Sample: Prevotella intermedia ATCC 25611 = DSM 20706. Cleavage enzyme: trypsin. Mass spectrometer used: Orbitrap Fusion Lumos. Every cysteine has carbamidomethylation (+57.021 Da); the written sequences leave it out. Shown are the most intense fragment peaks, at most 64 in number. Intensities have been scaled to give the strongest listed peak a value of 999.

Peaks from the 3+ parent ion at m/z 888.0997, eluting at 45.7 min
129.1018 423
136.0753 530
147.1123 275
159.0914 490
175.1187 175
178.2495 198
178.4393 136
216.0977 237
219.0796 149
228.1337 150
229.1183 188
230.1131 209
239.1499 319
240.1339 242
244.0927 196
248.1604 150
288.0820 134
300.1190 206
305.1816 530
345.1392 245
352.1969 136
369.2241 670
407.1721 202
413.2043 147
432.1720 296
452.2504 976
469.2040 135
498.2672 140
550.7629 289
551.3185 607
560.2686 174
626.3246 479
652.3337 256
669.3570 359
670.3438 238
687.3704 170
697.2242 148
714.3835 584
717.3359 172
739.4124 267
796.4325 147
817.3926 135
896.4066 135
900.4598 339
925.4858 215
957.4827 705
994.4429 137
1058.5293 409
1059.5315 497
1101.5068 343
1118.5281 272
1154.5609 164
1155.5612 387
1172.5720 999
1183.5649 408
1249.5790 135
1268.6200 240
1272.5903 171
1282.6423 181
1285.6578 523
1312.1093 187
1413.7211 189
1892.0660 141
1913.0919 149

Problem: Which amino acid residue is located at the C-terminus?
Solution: K = lysine.

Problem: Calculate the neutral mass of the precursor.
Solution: 2661.277 Da, obtained as 3 × (m/z − 1.00728).

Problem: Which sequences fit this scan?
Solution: QKSETISTQDMQLNTGWYVFGTK
ID confidence: confident, 99%

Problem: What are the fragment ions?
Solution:
ion	m/z
y1	147.11
y2	248.16
y3	305.18
y4	452.25
y5	551.32
y6	714.38
y7	900.46
y8	957.48
y9	1058.53
y10	1172.57
y11	1285.66
y12	1413.72
b6	687.37
b10	1118.53
b11	1249.58
y1-H2O	129.10
y10-H2O	1154.56
y11-NH3	1268.62
b2-H2O	239.15
b2-NH3	240.13
b6-H2O	669.36
b6-NH3	670.34
b10-NH3	1101.51
b10-H2O(2+)	550.76
internal NT	216.10
internal LN	228.13
internal TQ	230.11
internal QD	244.09
internal TQD	345.14
internal GWY	407.17
internal STQD	432.17
Imm-Y	136.08
Imm-W	159.09
y9 isotope	1059.53

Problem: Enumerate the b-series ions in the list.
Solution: b6, b10 and b11.

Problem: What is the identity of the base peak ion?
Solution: Peak at m/z 1172.5720, assigned y10: the last 10 residues (NTGWYVFGTK), charge 1+.

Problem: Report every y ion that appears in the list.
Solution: y1, y2, y3, y4, y5, y6, y7, y8, y9, y10, y11 and y12.